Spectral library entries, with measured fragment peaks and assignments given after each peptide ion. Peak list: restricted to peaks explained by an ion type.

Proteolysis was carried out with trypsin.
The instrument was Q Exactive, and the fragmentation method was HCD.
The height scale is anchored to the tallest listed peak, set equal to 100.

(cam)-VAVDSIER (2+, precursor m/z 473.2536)
72.082 18 imm V
84.045 6 imm E-H2O
86.097 100 imm L/I
102.055 7 imm E
129.102 81 a1
175.119 16 y1
200.139 30 a2
228.134 20 b2
504.279 12 y4
619.304 15 y5
718.372 31 y6
789.409 15 y7
Confidence: high, 85%

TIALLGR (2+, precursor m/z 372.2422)
74.061 5 a1
86.097 23 imm L/I
112.087 2 imm R-NH3
143.118 11 internal LG-CO
157.133 3 internal IA-CO
158.092 2 y1-NH3
171.113 7 internal LG
175.119 9 y1
185.129 3 internal IA
187.144 100 a2
197.128 3 b2-H2O
215.139 16 b2
232.140 3 y2
286.176 3 b3
328.196 3 y3-NH3
345.224 7 y3
458.308 12 y4
529.345 64 y5
Confidence: very high, 98%

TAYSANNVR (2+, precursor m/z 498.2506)
72.082 12 imm V
74.061 24 a1
136.076 100 imm Y
145.097 85 a2
173.092 51 b2
175.119 32 y1
186.087 7 internal AN
223.107 11 internal YS-CO
251.102 8 internal YS
412.206 9 y7^2
502.274 14 y4
573.310 31 y5
660.341 81 y6
823.404 57 y7
Confidence: very high, 99%